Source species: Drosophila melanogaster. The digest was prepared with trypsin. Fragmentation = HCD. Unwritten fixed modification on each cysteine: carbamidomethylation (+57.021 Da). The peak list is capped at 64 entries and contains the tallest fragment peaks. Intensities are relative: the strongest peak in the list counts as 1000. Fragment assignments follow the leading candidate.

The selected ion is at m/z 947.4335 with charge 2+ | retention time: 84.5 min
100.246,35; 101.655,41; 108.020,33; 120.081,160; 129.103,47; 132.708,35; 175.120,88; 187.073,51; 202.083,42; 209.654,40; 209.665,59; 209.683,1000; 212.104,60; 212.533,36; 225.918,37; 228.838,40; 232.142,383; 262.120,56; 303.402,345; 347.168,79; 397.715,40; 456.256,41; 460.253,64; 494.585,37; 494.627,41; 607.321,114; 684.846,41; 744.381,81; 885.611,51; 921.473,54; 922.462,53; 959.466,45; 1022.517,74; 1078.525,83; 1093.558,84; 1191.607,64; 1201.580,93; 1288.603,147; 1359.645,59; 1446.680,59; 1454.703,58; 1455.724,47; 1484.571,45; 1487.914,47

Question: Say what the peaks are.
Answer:
m/z 175.120: y1 +R
m/z 232.142: y2 +G
m/z 347.168: y3 +D
m/z 460.253: y4 +L
m/z 607.321: y5 +F
m/z 744.381: y6 +H
m/z 959.466: y8 +NT
m/z 1201.580: y10 +NQ
m/z 1288.603: y11 +S
m/z 1359.645: y12 +A
m/z 1446.680: y13 +S
m/z 187.073: b2 +DA
m/z 120.081: immonium F

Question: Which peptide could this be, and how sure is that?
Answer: DAFNSASNQNTHFLDGR
Confidence: high
Competing matches: none close

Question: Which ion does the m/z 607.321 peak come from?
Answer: The peak at m/z 607.321 is assigned to y5, which represents the last 5 residues (FLDGR), charge 1+.

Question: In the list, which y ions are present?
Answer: y1, y2, y3, y4, y5, y6, y8, y10, y11, y12 and y13.